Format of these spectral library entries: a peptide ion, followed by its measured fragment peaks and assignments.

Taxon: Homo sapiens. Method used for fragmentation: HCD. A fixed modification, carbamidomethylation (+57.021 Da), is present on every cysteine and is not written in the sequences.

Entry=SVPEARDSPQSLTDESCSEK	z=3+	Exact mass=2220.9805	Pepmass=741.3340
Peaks
[101.0712, 3] "Imm-Q"
[107.7163, 2]
[114.0914, 4]
[120.0808, 4]
[129.1017, 12] "y1-H2O+"
[130.0862, 3] "y1-NH3+"
[136.0755, 35]
[147.1121, 12] "y1+"
[159.1127, 90] "a2+"
[167.0546, 3]
[187.1076, 19] "b2+"
[199.1077, 4]
[201.1227, 3]
[217.0808, 2]
[226.1194, 3]
[227.1018, 4]
[237.1216, 10]
[246.1232, 3]
[247.1067, 9]
[264.1339, 18]
[274.1160, 8]
[276.1545, 3] "y2+"
[285.1366, 2]
[292.1286, 10]
[299.0616, 23]
[300.0597, 2]
[307.1429, 17]
[328.6531, 3]
[359.0280, 4]
[363.1837, 5] "y3+"
[385.6915, 17]
[415.0362, 4]
[422.1630, 3]
[427.2124, 18]
[427.7089, 3]
[437.1819, 4]
[438.1652, 14]
[441.2091, 38]
[442.2196, 3]
[455.1914, 12]
[467.2065, 4]
[470.7254, 4]
[475.7188, 32]
[478.1882, 5] "y8++"
[484.6686, 2]
[484.7249, 40]
[527.2657, 5]
[532.2610, 12]
[541.2672, 4]
[550.2656, 3]
[551.2510, 4]
[569.2723, 3] "b11-NH3++"
[581.2775, 3]
[591.7911, 4]
[594.2147, 4]
[610.2458, 12] "y5+"
[639.2812, 3]
[649.2962, 4]
[656.2922, 4]
[667.6151, 3]
[667.9531, 4]
[673.2964, 23]
[677.3041, 3]
[679.3002, 34] "y18+++"
[714.8225, 3]
[729.3284, 3]
[731.7931, 35]
[739.2978, 23] "y6+"
[754.2521, 3]
[820.7040, 3]
[841.2765, 11]
[842.2755, 18]
[854.3218, 33] "y7+"
[855.3116, 3]
[881.3987, 9]
[882.4173, 4]
[896.3857, 3] "y16-H2O++"
[905.3907, 13] "y16++"
[912.3093, 13]
[913.3217, 22]
[914.3079, 10]
[937.3509, 3] "y8-H2O+"
[948.3870, 4]
[950.4206, 9]
[955.3666, 60] "y8+"
[961.4104, 3] "y17-NH3++"
[968.4328, 11]
[969.9072, 4] "y17++"
[970.4131, 10] "y17++ isotope"
[1009.4219, 11] "y18-H2O++"
[1018.2400, 4]
[1018.4478, 100] "y18++"
[1026.3925, 9]
[1036.4976, 3]
[1068.4491, 8] "y9+"
[1070.4276, 3]
[1081.5063, 3]
[1082.4910, 3]
[1155.4697, 12] "y10+"
[1189.4558, 10]
Confidence: secure

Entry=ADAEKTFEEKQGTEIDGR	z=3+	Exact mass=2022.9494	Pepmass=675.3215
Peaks
[101.0709, 9] "Imm-Q"
[102.0546, 8] "Imm-E"
[104.0524, 2]
[110.0709, 7]
[115.0864, 4]
[120.0808, 3] "Imm-F"
[129.1017, 100]
[133.0602, 21]
[136.0751, 9]
[137.1158, 24]
[141.0647, 11]
[147.0756, 3]
[155.0815, 2]
[158.0916, 4] "y1-NH3+"
[159.0758, 12] "a2+"
[169.0967, 2]
[173.0911, 4] "internal AE-CO"
[173.1267, 2]
[175.1188, 7] "y1+"
[183.1477, 3]
[185.0905, 3]
[187.0703, 19] "b2+"
[195.1118, 2]
[201.0862, 9] "internal AE"
[201.1226, 10]
[212.1017, 2]
[216.0963, 2]
[222.1228, 3]
[226.1177, 3]
[230.1132, 4] "a3+"
[232.1392, 66] "y2+"
[240.1327, 32] "internal EK-H2O"
[244.0914, 4]
[248.1473, 4]
[249.1235, 2] "b5-H2O++"
[257.1602, 2] "internal KQ"
[258.1067, 19] "b3+"
[258.1425, 6] "internal EK"
[259.0897, 3] "internal EE"
[301.1275, 8]
[341.1438, 3]
[345.1703, 6]
[347.1666, 7] "y3+"
[353.6840, 2]
[359.1530, 6] "a4+"
[387.1501, 8] "b4+"
[396.2280, 3]
[429.2072, 9] "y8-H2O++"
[460.2487, 9] "y4+"
[502.2567, 8] "y9++"
[515.2449, 2] "b5+"
[521.8184, 2]
[546.6058, 3]
[557.7758, 3] "y10-H2O++"
[567.2855, 2]
[583.7829, 2]
[589.2928, 11] "y5+"
[602.8239, 2]
[603.7623, 2]
[609.3096, 6]
[613.2980, 8] "y16+++"
[616.2891, 7] "b6+"
[630.2922, 7] "b11-H2O++"
[639.3102, 3] "b11++"
[648.3452, 3]
[651.6376, 4] "y17+++"
[660.3590, 2]
[663.3101, 3]
[666.3408, 10]
[669.3193, 3] "p-H2O+++"
[669.6444, 10] "p-NH3+++"
[670.5950, 3]
[690.3370, 10] "y6+"
[704.8318, 8] "y12++"
[714.3564, 3]
[722.8630, 11]
[745.3507, 3] "b7-H2O+"
[746.3477, 12] "y13-H2O++"
[747.3600, 53] "y7+"
[755.3629, 18] "y13++"
[763.3691, 10] "b7+"
[764.8879, 2]
[765.3768, 3]
[819.4057, 14] "y14++"
[834.4235, 2]
[852.4036, 3]
[857.4183, 3] "y8-H2O+"
[858.3884, 14] "y8-NH3+"
[875.4157, 28] "y8+"
[883.9240, 7] "y15++"
[892.4187, 2]
[897.4149, 2]
[899.4443, 3]
[919.4405, 4] "y16++"
[1003.5048, 4] "y9+"
[1021.4506, 8] "b9+"
[1022.0002, 3]
[1105.5502, 3]
[1132.5344, 3] "y10+"
[1204.6259, 8]
Confidence: secure

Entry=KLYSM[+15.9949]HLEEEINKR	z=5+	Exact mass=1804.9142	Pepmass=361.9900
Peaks
[110.0730, 9] "Imm-H"
[111.1186, 6]
[113.0977, 8]
[113.1092, 9]
[115.0773, 4]
[116.0724, 3]
[119.0509, 5]
[120.0824, 19]
[122.0829, 16]
[123.0828, 5]
[127.0514, 2]
[129.1035, 70]
[129.1114, 4]
[129.1288, 3]
[130.0879, 5]
[136.0771, 100] "Imm-Y"
[139.0769, 3]
[147.1143, 17]
[149.0249, 20]
[150.6930, 3]
[169.0878, 7]
[171.0776, 4]
[172.3447, 3]
[174.5025, 3]
[175.1209, 18] "y1+"
[177.1052, 3]
[181.0867, 4]
[183.1033, 3]
[187.0977, 4]
[189.1313, 3]
[197.1302, 19]
[200.1420, 4]
[213.9946, 3]
[224.1767, 3] "b2-H2O+"
[232.0053, 4]
[232.0774, 3]
[235.0756, 3]
[242.1893, 5] "b2+"
[247.1469, 3]
[249.1631, 6]
[250.0901, 6]
[250.9905, 19]
[251.0488, 22]
[251.1526, 5]
[255.9923, 5]
[257.0010, 4]
[265.6768, 4] "y4++"
[293.2467, 4]
[295.1102, 3]
[299.1527, 4]
[302.9882, 4]
[303.2149, 4] "y2+"
[305.4109, 3]
[309.1360, 9]
[309.1715, 5]
[312.7776, 4]
[321.1935, 4] "y5-H2O++"
[327.1115, 4]
[327.1454, 23]
[327.1819, 8]
[329.7239, 4]
[344.9996, 8]
[379.7214, 5]
[417.2599, 22] "y3+"
[422.7701, 19]
[427.7027, 5]
[436.7740, 8]
[438.8945, 5] "y10+++"
[439.2462, 7]
[440.5739, 5]
[446.5669, 15]
[467.9022, 20] "y11+++"
[487.2954, 28]
[496.2824, 8]
[500.3183, 5]
[510.6008, 5]
[522.5957, 5]
[530.3456, 7] "y4+"
[534.3127, 7]
[584.3135, 7] "y9++"
[584.8171, 14]
[630.3633, 4]
[788.4330, 7] "y6+"
[828.7160, 4]
[874.3536, 5]
[900.8224, 5]
[917.4776, 5] "y7+"
[1080.0574, 6]
[1503.4446, 6]
Confidence: secure

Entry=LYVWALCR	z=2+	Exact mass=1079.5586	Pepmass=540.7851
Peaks
[102.0548, 2]
[108.0443, 7]
[110.0712, 4]
[112.0866, 2] "Imm-R-NH3"
[116.0703, 1]
[120.0805, 12]
[127.0862, 12]
[129.1018, 4]
[130.0647, 1]
[130.0857, 1]
[132.0806, 2]
[133.0853, 4]
[136.0752, 92] "Imm-Y"
[144.0800, 10]
[145.0603, 3]
[147.1124, 1]
[149.0442, 2]
[151.0407, 1]
[157.1326, 1]
[158.0917, 4] "y1-NH3+"
[159.0912, 10] "Imm-W"
[166.0854, 1]
[167.0546, 3]
[169.0517, 1]
[170.0588, 3]
[171.0910, 3]
[175.1185, 22] "y1+"
[182.0593, 1]
[183.1479, 1]
[187.0856, 5]
[201.0498, 2]
[201.1017, 15]
[230.1294, 1] "internal WA-CO"
[235.1435, 5] "internal YV-CO"
[240.1323, 1]
[244.1648, 1]
[245.1273, 1]
[249.1588, 100] "a2+"
[258.1227, 5] "internal WA"
[258.1598, 6] "internal VW-CO"
[263.1380, 21] "internal YV"
[274.1209, 3] "internal LC"
[275.1163, 1]
[277.1536, 64] "b2+"
[283.0480, 1]
[286.1557, 8] "internal VW"
[299.0609, 5]
[300.0623, 6]
[301.0581, 15]
[303.0565, 6]
[312.1655, 3]
[314.1319, 1]
[318.1216, 14] "y2-NH3+"
[323.0168, 4]
[335.1489, 8] "y2+"
[344.6636, 4] "y5-NH3++"
[345.1585, 3] "internal ALC"
[357.1887, 6] "internal VWA"
[361.0223, 1]
[376.2207, 3] "b3+"
[405.1990, 6]
[417.0349, 2]
[418.0339, 4]
[419.0324, 5]
[423.2135, 1]
[431.2070, 6] "y3-NH3+"
[448.2321, 13] "y3+"
[464.2741, 3]
[470.2768, 1] "internal VWAL"
[502.2415, 4] "y4-NH3+"
[519.2692, 46] "y4+"
[521.2656, 1]
[523.1109, 3]
[533.2820, 2]
[538.2916, 3]
[614.3420, 1]
[667.3347, 3]
[671.2938, 1]
[680.3418, 3]
[688.3219, 4] "y5-NH3+"
[705.3473, 84] "y5+"
[714.4048, 1]
[768.3843, 9]
[804.4154, 62] "y6+"
[883.3986, 1]
[937.4058, 2]
[967.4783, 12] "y7+"
Confidence: secure

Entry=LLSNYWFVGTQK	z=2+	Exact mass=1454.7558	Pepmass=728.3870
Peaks
[115.0506, 2]
[120.0816, 4] "Imm-F"
[129.1026, 12] "y1-H2O+"
[130.0869, 4] "y1-NH3+"
[136.0763, 14] "Imm-Y"
[136.0851, 1]
[141.0660, 3] "internal GT-H2O"
[146.9938, 1]
[147.1131, 5] "y1+"
[157.0611, 3]
[159.0780, 2] "internal GT"
[159.0916, 5] "Imm-W"
[183.1134, 3] "internal LS-H2O"
[185.0565, 3]
[199.1812, 100] "a2+"
[201.1240, 4] "internal LS"
[202.0828, 23] "internal SN"
[204.1391, 3]
[212.1040, 2] "internal TQ-H2O"
[219.1492, 3] "internal FV-CO"
[227.1761, 39] "b2+"
[229.1189, 2]
[230.1140, 3] "internal TQ"
[239.1516, 5]
[240.1341, 5]
[247.1436, 2] "internal FV"
[250.1199, 3] "internal NY-CO"
[252.1355, 2]
[257.1615, 9] "y2-H2O+"
[258.1461, 14] "y2-NH3+"
[269.1241, 5]
[275.1715, 8] "y2+"
[278.1147, 3] "internal NY"
[284.0106, 2]
[289.1351, 3]
[296.1994, 2] "b3-H2O+"
[302.1141, 3]
[315.1677, 3] "internal LSN"
[317.2245, 4]
[320.1224, 3]
[330.1085, 4]
[334.1551, 4] "internal WF"
[345.2160, 3]
[347.1355, 5] "internal SNY-H2O"
[350.1512, 4] "internal YW"
[359.0320, 3]
[365.1459, 21] "internal SNY"
[368.1940, 3]
[376.2203, 10] "y3+"
[380.3698, 2]
[383.2289, 10]
[398.2046, 5]
[415.2334, 27] "y4-H2O+"
[416.2297, 3]
[433.2437, 53] "y4+"
[435.5019, 3]
[450.2361, 3]
[505.2198, 3]
[506.2046, 13]
[514.2975, 5] "y5-H2O+"
[525.6653, 3]
[532.3104, 43] "y5+"
[546.2966, 9]
[556.2799, 3]
[573.2864, 3]
[574.2902, 3] "b5-NH3+"
[591.3086, 3]
[661.3702, 9] "y6-H2O+"
[679.3789, 60] "y6+"
[760.3676, 3] "b6-NH3+"
[847.4529, 9] "y7-H2O+"
[864.3964, 2]
[865.4595, 60] "y7+"
[1028.5262, 15] "y8+"
[1142.5725, 4] "y9+"
[1212.5994, 4]
[1229.5966, 39] "y10+"
[1342.6809, 3] "y11+"
[1504.6245, 3]
Confidence: secure

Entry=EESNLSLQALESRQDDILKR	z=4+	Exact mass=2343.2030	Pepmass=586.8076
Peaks
[101.0709, 36] "Imm-Q"
[102.0549, 22] "a1+"
[104.0526, 14]
[107.0489, 7]
[110.0711, 37]
[115.0863, 11]
[120.0804, 50]
[129.0654, 7]
[129.1018, 100]
[130.0493, 8]
[130.0649, 8]
[130.0855, 4]
[131.1169, 6]
[132.1015, 9]
[136.0752, 62]
[137.1044, 4]
[137.1157, 53]
[143.0809, 4]
[143.1180, 13]
[147.0760, 7]
[147.1121, 10]
[150.0576, 7]
[155.0810, 9]
[155.1269, 4]
[156.0760, 55]
[157.1330, 38]
[159.0912, 10]
[159.1122, 9]
[161.0915, 4]
[169.0964, 7]
[171.0761, 4]
[171.1123, 7]
[173.1275, 26]
[175.1186, 18] "y1+"
[181.1380, 7]
[183.1120, 11]
[185.1278, 19]
[185.1639, 42]
[187.1070, 9]
[189.0863, 7]
[195.0758, 4]
[197.1272, 4]
[199.1794, 10]
[200.1021, 8]
[200.1382, 24] "y3-NH3++"
[201.1228, 30]
[202.0814, 24]
[213.0863, 12]
[213.1586, 18]
[215.1380, 11]
[217.1358, 14]
[225.0974, 11]
[226.1172, 18]
[226.1547, 10]
[228.1336, 10]
[229.1177, 10]
[231.0964, 13] "a2+"
[241.0808, 20] "b2-H2O+"
[242.1483, 15]
[243.1339, 4]
[257.1974, 4]
[259.0916, 7] "b2+"
[265.1169, 4]
[297.1557, 4]
[299.1728, 7]
[326.2426, 8]
[370.2119, 4]
[383.2042, 4]
[442.1524, 8] "b4-H2O+"
[456.3160, 9]
[472.2708, 10]
[518.6177, 18]
[518.9493, 22]
[529.3793, 9] "y4+"
[555.2380, 7] "b5-H2O+"
[562.3134, 8] "y14+++"
[565.8154, 12] "y9++"
[621.3335, 4] "y10-H2O++"
[630.3354, 23] "y10++"
[672.3790, 8]
[686.8797, 24] "y11++"
[687.3730, 14]
[691.3647, 4]
[722.3968, 68] "y12++"
[724.3852, 10]
[765.3916, 10]
[766.8704, 12]
[777.4166, 6] "y13-H2O++"
[777.9147, 23] "y13-NH3++"
[786.4356, 42]
[787.4167, 12]
[792.4164, 10]
[831.4434, 15]
[842.9643, 15] "y14++"
[873.9545, 4]
[877.9693, 4] "y15-NH3++"
[883.4675, 4]
[886.4895, 19] "y15++"
[896.4911, 9]
[1030.5402, 8]
Confidence: secure